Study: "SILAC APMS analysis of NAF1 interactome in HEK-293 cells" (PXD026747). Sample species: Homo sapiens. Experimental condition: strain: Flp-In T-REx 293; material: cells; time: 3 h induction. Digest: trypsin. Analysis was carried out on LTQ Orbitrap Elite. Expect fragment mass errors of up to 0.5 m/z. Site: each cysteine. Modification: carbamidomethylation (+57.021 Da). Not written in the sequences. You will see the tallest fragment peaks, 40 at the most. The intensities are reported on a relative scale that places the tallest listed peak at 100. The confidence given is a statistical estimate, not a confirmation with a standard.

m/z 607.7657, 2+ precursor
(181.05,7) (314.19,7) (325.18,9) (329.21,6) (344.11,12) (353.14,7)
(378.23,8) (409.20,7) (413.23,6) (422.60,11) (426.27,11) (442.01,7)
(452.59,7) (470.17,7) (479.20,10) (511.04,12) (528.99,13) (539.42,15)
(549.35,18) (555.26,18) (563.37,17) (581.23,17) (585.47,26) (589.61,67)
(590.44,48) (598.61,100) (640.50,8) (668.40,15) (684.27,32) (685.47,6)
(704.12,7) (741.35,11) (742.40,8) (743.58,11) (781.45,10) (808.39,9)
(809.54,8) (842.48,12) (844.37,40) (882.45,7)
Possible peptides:
1. EGALCEENMR(+6) (99%)
Chemical formula: C40[13C]6H77N15O19S2
Theoretical neutral mass: 1213.5163 Da
Protein match: Elongation factor 2 (EEF2, P13639)
Position in protein: 689-698
Annotation: 181.05 = y1; 353.14 = b4-H2O; 409.20 = y3-NH3; 422.60 = y6++; 426.27 = y3; 470.17 = y7-H2O++; 479.20 = y7++; 555.26 = y4; 598.61 = p-H2O++; 684.27 = y5; 685.47 = y5 M+1; 844.37 = y6